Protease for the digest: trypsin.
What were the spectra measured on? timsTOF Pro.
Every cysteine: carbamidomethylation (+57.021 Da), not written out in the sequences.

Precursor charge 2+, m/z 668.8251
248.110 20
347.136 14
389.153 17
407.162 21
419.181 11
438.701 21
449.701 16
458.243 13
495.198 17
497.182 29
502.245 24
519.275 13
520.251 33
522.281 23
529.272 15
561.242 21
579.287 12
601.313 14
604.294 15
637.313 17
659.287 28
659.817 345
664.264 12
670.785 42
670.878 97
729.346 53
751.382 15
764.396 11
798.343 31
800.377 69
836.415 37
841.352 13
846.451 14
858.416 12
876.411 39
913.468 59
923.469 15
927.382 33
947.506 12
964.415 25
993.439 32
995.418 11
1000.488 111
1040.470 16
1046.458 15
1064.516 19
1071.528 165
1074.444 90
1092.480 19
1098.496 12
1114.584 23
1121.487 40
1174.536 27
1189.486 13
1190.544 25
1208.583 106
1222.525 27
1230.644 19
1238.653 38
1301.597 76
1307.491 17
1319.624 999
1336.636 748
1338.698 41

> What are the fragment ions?
m/z 522.281: y4
m/z 637.313: y5 +D
m/z 800.377: y6 +Y
m/z 913.468: y7 +L
m/z 1000.488: y8 +S
m/z 1071.528: y9 +A
m/z 1208.583: y10 +H
m/z 1190.544: b10
m/z 248.110: b2-H2O
m/z 407.162: b4-NH3
m/z 520.251: b5-NH3
m/z 798.343: b7-NH3
m/z 927.382: b8-NH3
m/z 1074.444: b9-NH3
m/z 659.817: prec-H2O++
m/z 1336.636: prec

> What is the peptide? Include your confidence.
QHASLYDEFVK [99%]

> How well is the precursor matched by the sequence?
Taking 668.8302 as the calculated m/z, the error equals -7.7 ppm.

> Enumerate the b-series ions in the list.
b10.

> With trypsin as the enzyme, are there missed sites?
Zero.